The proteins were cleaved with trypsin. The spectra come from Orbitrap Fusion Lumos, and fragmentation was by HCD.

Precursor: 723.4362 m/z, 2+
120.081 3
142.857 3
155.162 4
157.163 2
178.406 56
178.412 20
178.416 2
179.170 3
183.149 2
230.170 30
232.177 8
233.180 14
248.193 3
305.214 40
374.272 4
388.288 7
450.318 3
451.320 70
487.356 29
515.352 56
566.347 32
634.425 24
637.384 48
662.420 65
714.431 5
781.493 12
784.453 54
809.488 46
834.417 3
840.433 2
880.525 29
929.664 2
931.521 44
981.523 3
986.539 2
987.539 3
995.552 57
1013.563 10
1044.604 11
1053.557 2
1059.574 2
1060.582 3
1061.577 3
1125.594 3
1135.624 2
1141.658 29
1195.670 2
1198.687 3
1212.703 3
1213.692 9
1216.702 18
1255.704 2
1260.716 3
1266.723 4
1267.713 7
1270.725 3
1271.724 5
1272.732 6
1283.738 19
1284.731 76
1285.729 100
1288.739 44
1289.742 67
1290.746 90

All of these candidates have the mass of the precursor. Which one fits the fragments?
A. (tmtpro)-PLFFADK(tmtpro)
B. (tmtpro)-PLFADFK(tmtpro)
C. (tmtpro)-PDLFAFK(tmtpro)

The answer is (tmtpro)-PLFFADK(tmtpro), option A.

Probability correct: 99%
Annotation: y(1) at 451.32; y(2) at 566.35; y(3) at 637.38; y(4) at 784.45; y(5) at 931.52; y(6) at 1044.60; b(2) at 515.35; b(3) at 662.42; b(4) at 809.49; b(5) at 880.53; b(6) at 995.55; a(1) at 374.27; a(2) at 487.36; a(3) at 634.43; a(4) at 781.49; precursor-H2O 2+ at 714.43; immonium F at 120.08; cleaved tag at 305.21